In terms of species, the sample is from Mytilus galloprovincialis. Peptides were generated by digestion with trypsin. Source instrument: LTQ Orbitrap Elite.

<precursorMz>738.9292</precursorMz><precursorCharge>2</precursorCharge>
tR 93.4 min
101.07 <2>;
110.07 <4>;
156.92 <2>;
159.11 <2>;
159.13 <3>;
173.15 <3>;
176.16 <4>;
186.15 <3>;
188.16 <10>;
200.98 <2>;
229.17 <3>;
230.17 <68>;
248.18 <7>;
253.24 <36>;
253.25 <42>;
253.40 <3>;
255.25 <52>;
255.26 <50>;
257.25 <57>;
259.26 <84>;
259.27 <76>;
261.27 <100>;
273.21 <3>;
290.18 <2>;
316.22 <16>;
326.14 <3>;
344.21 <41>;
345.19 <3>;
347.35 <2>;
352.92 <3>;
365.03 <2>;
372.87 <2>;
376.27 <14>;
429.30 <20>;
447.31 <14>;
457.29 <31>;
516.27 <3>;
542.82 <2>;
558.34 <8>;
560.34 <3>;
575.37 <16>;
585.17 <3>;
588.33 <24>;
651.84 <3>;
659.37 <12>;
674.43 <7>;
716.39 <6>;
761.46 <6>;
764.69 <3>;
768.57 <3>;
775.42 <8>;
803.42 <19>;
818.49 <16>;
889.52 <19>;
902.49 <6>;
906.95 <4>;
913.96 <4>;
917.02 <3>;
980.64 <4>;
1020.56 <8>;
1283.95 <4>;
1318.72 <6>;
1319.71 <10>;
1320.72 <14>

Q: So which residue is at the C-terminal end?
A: Residue: lysine (K).

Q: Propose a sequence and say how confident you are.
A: [TMT6plex]-NLMAGSVQAK[TMT6plex]
Estimated confidence: confident, 99%

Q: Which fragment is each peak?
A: 230.17 (whole tag) | 344.21 (b1) | 457.29 (b2) | 588.33 (b3) | 429.30 (a2) | 889.52 (y7) | 803.42 (b6) | 818.49 (y6) | 316.22 (a1) | 575.37 (y3) | 376.27 (y1) | 447.31 (y2) | 659.37 (b4) | 775.42 (a6) | 1020.56 (y8) | 558.34 (y3-17) | 674.43 (y4) | 761.46 (y5) | 902.49 (b7) | 716.39 (b5) | 560.34 (a3) | 101.07 (imm(Q))

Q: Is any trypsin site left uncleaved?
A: There are none.

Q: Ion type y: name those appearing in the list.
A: y1, y2, y3, y4, y5, y6, y7 and y8.